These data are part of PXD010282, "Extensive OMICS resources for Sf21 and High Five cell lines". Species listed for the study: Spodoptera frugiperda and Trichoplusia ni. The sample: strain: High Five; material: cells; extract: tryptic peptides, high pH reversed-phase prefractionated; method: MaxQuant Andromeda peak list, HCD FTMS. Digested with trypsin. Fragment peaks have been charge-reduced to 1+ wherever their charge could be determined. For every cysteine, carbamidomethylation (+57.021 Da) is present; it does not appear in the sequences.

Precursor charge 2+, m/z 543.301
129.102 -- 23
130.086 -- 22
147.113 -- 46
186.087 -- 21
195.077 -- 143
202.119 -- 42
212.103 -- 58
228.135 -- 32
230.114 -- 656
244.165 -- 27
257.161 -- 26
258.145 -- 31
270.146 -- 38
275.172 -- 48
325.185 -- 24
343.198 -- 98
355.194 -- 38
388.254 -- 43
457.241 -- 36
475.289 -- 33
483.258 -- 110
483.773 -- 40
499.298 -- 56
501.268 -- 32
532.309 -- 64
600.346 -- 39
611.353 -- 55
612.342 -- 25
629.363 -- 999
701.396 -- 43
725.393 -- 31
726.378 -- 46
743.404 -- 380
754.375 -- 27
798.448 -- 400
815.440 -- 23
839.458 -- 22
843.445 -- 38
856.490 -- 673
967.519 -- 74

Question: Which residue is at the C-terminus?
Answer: Lysine [K].

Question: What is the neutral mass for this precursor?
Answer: Using (m/z − 1.00728) × 2, the mass is 1084.587 Da.

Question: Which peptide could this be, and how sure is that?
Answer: TQLNPGSLQK, high

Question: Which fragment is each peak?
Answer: y1 (147.113) | y2 (275.172) | y3 (388.254) | y4 (475.289) | y5 (532.309) | y6 (629.363) | y7 (743.404) | y8 (856.490) | b2 (230.114) | b3 (343.198) | b4 (457.241) | y1-18 (129.102) | y1-17 (130.086) | y2-18 (257.161) | y2-17 (258.145) | y6-18 (611.353) | y6-17 (612.342) | y7-18 (725.393) | y7-17 (726.378) | y8-17 (839.458) | y9-17 (967.519) | y9-18^2 (483.773) | b2-18 (212.103) | b3-18 (325.185) | a2 (202.119) | int(LN) (228.135) | int(PGSLQ) (483.258)

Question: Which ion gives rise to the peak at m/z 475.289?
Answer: You are looking at y4 at m/z 475.289, which corresponds to the last 4 residues (SLQK), charge 1+.

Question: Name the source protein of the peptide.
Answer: MAP/microtubule affinity-regulating kinase 3 (LOC118276662, A0A9R0EZ57, Spodoptera frugiperda), residues 338 to 347 (other genes whose proteins hold it: 2).